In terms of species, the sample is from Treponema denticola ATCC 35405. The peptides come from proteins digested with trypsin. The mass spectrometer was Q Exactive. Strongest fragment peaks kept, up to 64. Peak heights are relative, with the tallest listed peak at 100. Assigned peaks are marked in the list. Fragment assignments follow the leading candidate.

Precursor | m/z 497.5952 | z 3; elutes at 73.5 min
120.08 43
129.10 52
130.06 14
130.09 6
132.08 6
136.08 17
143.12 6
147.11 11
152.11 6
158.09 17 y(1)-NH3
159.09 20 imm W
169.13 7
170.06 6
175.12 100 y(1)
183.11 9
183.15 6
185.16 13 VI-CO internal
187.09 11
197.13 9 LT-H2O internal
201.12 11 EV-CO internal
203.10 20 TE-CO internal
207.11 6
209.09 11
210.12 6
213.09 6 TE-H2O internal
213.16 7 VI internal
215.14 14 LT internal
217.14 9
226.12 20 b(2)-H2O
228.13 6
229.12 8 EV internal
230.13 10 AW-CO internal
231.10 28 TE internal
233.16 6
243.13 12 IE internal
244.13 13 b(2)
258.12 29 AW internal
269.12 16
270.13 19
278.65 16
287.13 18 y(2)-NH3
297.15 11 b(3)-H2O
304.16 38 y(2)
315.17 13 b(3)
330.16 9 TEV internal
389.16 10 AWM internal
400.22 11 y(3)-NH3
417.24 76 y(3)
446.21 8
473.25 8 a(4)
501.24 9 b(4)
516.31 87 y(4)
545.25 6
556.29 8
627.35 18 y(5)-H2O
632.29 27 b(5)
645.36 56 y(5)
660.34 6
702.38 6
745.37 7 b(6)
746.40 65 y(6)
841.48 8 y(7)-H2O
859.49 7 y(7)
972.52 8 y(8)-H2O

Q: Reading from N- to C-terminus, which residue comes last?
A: Arginine (R)

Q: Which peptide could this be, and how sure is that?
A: DKAWMLTEVIER - 0.99

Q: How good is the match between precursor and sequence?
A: The computed m/z is 497.5939; the error is therefore +2.6 ppm.